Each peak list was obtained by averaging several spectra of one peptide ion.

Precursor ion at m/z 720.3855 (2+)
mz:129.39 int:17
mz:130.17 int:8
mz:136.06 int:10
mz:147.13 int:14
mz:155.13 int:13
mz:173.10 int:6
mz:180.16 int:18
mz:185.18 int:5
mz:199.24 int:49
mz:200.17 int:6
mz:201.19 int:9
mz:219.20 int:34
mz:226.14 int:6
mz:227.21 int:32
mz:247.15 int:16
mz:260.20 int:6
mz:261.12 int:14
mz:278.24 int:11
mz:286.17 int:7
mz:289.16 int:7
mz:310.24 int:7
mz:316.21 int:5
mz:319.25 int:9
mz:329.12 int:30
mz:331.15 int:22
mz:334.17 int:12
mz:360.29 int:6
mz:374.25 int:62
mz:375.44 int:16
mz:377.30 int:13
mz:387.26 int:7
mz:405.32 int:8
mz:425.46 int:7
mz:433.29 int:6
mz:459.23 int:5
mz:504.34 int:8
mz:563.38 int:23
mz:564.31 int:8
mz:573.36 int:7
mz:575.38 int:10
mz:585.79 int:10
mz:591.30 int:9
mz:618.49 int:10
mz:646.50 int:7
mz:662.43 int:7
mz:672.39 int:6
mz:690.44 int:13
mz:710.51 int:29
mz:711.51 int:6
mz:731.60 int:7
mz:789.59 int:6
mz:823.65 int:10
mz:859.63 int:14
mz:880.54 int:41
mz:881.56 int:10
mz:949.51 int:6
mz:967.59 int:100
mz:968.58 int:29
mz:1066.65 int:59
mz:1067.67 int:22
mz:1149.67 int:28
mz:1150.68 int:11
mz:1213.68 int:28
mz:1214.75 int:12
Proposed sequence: IIM(+15.99)VSGLFGEVMK [99%]
Matched intensity: 59% | Backbone bonds with an ion: 10 of 12
Fragment annotation: 147.13 [y1], 199.24 [a2], 227.21 [b2], 260.20 [y2-18], 261.12 [y2-17], 278.24 [y2], 360.29 [y3-17], 374.25 [b3], 375.44 [b3 13C], 377.30 [y3], 563.38 [y5], 564.31 [y5 13C], 710.51 [y6], 823.65 [y7], 859.63 [b8-18], 880.54 [y8], 881.56 [y8 13C], 949.51 [y9-18], 967.59 [y9], 968.58 [y9 13C], 1066.65 [y10], 1067.67 [y10 13C], 1213.68 [y11], 1214.75 [y11 13C]

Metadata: The specimen is from Zea mays. Method used for fragmentation: HCD. MS2 resolution: low (0.5 m/z tolerance).